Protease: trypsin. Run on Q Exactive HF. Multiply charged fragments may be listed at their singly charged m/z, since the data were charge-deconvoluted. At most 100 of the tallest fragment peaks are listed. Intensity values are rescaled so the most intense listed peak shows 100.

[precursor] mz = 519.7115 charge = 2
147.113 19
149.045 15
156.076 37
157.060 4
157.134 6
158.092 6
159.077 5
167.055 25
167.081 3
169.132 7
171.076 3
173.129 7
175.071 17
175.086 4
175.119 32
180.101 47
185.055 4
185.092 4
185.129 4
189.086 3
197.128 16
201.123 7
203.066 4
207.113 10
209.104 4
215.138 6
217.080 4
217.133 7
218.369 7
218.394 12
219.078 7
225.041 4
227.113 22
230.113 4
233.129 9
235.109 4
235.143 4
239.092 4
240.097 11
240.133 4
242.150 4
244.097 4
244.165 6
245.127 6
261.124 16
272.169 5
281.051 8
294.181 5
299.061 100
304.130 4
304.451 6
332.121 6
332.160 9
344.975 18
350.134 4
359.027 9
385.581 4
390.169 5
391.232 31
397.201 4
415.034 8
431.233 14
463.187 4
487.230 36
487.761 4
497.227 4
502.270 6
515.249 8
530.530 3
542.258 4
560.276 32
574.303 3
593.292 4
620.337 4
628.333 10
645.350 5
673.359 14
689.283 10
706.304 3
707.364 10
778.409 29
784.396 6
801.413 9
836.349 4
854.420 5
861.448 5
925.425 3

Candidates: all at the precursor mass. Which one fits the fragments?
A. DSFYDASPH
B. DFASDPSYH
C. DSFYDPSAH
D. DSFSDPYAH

Choice D, DSFSDPYAH.

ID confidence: 0.99
Peak labels: 156.076 -> y1+; 227.113 -> y2+; 390.169 -> y3+; 487.230 -> y4+; 689.283 -> y6+; 836.349 -> y7+; 203.066 -> b2+; 350.134 -> b3+; 209.104 -> y2-H2O+; 185.055 -> b2-H2O+; 332.121 -> b3-H2O+; 175.071 -> a2+